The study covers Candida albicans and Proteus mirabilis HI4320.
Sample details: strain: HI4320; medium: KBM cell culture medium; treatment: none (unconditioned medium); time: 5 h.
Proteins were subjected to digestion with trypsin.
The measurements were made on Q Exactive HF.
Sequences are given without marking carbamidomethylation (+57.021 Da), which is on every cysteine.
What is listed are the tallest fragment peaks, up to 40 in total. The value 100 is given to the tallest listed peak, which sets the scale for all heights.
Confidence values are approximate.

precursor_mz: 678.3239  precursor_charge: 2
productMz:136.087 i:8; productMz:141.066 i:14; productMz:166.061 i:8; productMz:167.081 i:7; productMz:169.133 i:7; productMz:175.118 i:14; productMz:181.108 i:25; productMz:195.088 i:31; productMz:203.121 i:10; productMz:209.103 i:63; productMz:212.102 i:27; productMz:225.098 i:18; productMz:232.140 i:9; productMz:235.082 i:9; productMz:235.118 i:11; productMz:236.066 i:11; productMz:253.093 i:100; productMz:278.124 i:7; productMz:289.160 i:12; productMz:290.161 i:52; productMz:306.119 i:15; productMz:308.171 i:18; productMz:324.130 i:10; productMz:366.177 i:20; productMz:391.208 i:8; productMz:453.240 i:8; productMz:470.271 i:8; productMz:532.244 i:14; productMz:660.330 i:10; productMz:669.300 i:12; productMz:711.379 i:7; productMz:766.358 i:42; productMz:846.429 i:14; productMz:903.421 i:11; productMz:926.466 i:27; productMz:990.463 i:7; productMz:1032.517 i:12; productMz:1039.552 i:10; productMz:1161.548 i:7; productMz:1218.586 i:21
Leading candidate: HGESVWNKENR
Match confidence: 98%
Not ruled out: none close
PTMs: none; Formula: C57H86N20O19; Theoretical neutral mass: 1354.6378 Da; Share of listed intensity explained: 20%; Bond coverage: 7 of 10; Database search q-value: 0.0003; From protein: 2,3-bisphosphoglycerate-dependent phosphoglycerate mutase (gpmA, B4EST0); Position in protein: 11-21; Observed mass: 1354.633 Da; Order taken from the database: S4-V5, N7-E9
Assignments:
  175.118 y1 +R
  289.160 y2 +N
  660.330 y5 +NKE
  846.429 y6 +W
  1032.517 y8 +SV
  1161.548 y9 +E
  1218.586 y10 +G
  195.088 b2 +HG
  324.130 b3 +E
  306.119 b3-H2O